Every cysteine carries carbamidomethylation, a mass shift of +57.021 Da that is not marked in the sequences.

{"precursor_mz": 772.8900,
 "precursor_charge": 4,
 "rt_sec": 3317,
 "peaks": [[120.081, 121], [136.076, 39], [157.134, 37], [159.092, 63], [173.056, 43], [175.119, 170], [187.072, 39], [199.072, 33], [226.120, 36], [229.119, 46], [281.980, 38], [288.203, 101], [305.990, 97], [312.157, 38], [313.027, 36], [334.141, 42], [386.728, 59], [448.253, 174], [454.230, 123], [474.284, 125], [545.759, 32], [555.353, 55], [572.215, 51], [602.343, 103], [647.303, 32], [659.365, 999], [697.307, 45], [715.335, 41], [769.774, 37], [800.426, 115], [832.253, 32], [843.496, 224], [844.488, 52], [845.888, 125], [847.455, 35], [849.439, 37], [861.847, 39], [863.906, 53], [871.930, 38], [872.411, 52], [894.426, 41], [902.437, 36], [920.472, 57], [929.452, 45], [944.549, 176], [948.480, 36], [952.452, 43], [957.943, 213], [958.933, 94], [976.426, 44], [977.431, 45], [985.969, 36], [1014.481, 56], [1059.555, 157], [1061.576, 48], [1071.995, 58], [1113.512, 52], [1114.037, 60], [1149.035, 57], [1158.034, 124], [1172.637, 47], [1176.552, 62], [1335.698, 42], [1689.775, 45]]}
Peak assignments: 659.365 y5+; 843.496 y7+; 944.549 y8+; 175.119 y1+; 1059.555 y9+; 474.284 y3+; 454.230 internal DPQL; 602.343 y4+; 288.203 y2+; 958.933 b17++; 159.092 imm. W; 386.728 y6++; 872.411 b24+++; 1172.637 y10+; 229.119 internal LD; 173.056 internal GD; 136.076 imm. Y; 226.120 internal PQ
ID: (carb)-DLNSNLLHAPYHTGDPQLDTAIGQWLR
Match confidence: 0.90
Alternatives: none close
Elemental formula: C136H206N40O43 | Calculated monoisotopic mass: 3087.5162 Da | Bond coverage: 10 of 26 | Protein's organism: Homo sapiens | Residues whose order the peaks leave open: D1-Q17

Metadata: Derived from Homo sapiens. Which fragmentation method? HCD.